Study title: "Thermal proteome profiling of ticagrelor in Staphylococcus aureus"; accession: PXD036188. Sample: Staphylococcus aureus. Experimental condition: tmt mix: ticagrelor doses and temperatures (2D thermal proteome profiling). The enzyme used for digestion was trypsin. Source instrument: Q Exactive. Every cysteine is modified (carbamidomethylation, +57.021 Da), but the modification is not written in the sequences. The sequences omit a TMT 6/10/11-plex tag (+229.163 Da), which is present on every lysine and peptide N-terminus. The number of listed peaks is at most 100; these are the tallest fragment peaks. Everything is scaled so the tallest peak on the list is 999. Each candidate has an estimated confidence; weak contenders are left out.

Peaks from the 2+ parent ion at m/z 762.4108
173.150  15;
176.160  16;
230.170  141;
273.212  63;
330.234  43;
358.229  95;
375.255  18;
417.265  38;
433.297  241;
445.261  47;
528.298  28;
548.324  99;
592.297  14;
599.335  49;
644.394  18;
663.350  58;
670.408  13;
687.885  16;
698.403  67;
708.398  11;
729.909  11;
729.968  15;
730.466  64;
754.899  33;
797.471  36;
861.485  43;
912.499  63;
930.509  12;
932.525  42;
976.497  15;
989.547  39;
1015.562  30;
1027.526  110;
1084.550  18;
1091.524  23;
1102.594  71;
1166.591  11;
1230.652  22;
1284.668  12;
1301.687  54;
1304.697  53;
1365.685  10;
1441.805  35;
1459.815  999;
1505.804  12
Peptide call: QSM(+15.99)AVVDDGK - high, 99%
Modifications: oxidation on M3; Chemical formula: C58[13C]8H112N14[15N]2O22S; Calculated monoisotopic mass: 1522.8067 Da; Precursor mass error: +0.2 ppm; Share of listed intensity explained: 46%; Backbone bonds with an ion: 6 of 9; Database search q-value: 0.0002; Residues whose order the peaks leave open: A4-V6, G9-K10
Annotation: 433.297 y2 | 548.324 y3 | 663.350 y4 | 932.525 y7 | 1166.591 y9 | 358.229 b1 | 445.261 b2 | 592.297 b3 | 976.497 b7 | 1091.524 b8 | 1015.562 y8-CH4SO | 1102.594 y9-CH4SO | 528.298 b3-CH4SO | 599.335 b4-CH4SO | 698.403 b5-CH4SO | 797.471 b6-CH4SO | 912.499 b7-CH4SO | 1027.526 b8-CH4SO | 1084.550 b9-CH4SO | 330.234 a1 | 417.265 a2 | 230.170 cleaved tag